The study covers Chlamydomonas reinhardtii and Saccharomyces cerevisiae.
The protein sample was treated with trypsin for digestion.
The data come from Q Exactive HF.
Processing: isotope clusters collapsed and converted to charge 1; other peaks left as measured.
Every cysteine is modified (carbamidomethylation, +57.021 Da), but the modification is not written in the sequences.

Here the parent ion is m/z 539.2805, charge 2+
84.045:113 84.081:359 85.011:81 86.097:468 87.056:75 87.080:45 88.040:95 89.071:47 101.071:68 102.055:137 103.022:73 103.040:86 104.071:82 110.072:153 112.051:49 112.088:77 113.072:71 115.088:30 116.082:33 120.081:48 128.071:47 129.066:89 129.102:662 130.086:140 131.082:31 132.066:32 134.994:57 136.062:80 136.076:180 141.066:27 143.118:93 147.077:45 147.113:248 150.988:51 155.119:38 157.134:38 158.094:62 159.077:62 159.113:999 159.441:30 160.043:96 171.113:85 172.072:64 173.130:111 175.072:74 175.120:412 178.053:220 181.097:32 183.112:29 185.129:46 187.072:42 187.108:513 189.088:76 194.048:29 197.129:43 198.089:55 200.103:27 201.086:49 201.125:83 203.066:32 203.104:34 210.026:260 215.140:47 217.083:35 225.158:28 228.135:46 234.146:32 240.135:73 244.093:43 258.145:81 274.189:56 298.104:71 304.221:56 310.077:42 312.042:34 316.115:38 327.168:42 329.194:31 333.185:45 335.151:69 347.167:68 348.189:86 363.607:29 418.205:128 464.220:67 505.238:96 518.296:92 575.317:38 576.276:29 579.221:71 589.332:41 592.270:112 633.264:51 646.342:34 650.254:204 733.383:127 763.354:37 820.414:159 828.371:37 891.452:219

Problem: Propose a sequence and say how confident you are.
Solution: {"SVASGSAGLNSK": "99%"}

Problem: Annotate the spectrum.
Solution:
147.11: y1
234.15: y2
348.19: y3
518.30: y5
589.33: y6
733.38: y8
820.41: y9
891.45: y10
187.11: b2
258.15: b3
129.10: y1-H2O
130.09: y1-NH3
240.14: b3-H2O
327.17: b4-H2O
159.11: a2
84.08: imm K-NH3
86.10: imm L/I
87.06: imm N